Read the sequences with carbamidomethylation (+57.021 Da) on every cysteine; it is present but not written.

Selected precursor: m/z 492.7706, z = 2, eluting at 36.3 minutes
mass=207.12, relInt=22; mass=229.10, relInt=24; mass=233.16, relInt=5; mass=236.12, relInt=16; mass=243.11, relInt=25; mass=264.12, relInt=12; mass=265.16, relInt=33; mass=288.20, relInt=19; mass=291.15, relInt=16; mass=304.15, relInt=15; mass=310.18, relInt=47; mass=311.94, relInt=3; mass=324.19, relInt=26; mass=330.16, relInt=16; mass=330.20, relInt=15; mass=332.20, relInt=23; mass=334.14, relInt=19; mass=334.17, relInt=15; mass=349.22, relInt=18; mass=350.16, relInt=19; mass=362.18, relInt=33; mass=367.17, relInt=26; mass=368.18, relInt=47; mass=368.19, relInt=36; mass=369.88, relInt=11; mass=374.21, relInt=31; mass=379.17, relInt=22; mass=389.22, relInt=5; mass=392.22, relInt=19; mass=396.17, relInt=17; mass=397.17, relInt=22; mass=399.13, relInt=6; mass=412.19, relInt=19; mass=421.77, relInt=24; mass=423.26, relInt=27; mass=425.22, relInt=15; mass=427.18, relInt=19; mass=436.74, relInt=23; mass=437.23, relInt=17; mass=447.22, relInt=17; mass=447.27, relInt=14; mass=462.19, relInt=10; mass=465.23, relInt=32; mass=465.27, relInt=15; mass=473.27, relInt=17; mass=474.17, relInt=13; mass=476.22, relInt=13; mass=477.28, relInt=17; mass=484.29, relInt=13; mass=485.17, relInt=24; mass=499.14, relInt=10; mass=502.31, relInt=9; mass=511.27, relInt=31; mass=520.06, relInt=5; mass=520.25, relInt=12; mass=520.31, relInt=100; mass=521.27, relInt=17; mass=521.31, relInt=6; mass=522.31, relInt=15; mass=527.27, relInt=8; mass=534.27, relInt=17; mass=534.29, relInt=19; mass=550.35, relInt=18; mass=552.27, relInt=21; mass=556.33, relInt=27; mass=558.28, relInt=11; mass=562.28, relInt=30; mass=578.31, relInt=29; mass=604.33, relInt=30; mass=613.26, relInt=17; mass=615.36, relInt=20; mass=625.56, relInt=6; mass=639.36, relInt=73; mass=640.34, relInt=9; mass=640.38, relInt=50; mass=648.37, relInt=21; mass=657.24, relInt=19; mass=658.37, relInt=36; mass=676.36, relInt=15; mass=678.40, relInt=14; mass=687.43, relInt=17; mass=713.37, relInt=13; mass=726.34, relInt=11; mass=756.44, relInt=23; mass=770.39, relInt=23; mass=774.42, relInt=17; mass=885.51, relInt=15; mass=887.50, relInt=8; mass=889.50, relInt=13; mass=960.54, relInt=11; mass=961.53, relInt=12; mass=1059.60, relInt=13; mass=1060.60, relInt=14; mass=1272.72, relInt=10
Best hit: PMVHPLYK (confident, 99%)
Chemical formula: C47H73N11O10S
Calculated monoisotopic mass: 983.5263 Da
Error: +0.4 ppm
Matched intensity: 18%
Order taken from the database: P1-M2, V3-H4, Y7-K8
Peak annotations: 229.10: b2; 310.18: y2; 423.26: y3; 437.23: a4; 447.22: b4-H2O; 465.23: b4; 520.31: y4; 534.29: a5; 562.28: b5; 640.34: y5-NH3; 756.44: y6

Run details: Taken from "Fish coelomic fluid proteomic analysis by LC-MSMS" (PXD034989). The proteins underwent trypsin digestion. Spectrometer: timsTOF Pro.